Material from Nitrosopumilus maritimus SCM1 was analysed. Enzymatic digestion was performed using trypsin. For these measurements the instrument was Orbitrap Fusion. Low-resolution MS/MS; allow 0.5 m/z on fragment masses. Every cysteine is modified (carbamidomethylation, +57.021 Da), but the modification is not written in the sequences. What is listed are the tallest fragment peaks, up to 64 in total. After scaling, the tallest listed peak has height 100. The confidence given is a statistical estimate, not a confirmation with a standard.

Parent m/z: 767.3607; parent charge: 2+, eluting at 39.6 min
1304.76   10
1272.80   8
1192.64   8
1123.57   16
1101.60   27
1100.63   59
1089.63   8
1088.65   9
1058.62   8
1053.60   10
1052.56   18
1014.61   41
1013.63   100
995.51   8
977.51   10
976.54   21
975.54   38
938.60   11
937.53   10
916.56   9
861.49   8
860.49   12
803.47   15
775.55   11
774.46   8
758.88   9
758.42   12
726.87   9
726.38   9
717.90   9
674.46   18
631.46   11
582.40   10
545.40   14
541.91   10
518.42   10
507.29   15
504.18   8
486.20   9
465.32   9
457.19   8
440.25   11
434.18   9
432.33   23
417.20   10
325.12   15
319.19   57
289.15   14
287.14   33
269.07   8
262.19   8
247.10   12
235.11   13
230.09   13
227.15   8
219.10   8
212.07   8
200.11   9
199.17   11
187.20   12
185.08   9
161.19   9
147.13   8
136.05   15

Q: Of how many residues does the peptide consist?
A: A total of 14 residues.

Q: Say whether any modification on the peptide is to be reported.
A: Yes, specifically oxidation on M4.

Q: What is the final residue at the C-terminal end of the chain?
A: Lysine, written K.

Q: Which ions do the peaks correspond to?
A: y1+ (147.13), y2+ (262.19), y3+ (319.19), y4+ (432.33), y5+ (545.40), y6+ (674.46), y7+ (803.47), y8+ (916.56), y9+ (1013.63), y9++ (507.29), y10+ (1100.63), y12+ (1304.76), b2+ (230.09), b3+ (287.14), b4+ (434.18), b8+ (860.49), b12+ (1272.80), y9-H2O+ (995.51), b2-H2O+ (212.07), b3-H2O+ (269.07), b4-NH3+ (417.20), b5-NH3+ (504.18), parent-H2O++ (758.42), b8+ iso1 (861.49), y9+ iso1 (1014.61), y10+ iso1 (1101.60)

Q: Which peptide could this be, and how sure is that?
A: DNGM(ox)SPLEELIGDK (0.99)

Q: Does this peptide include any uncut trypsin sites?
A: Count: 0.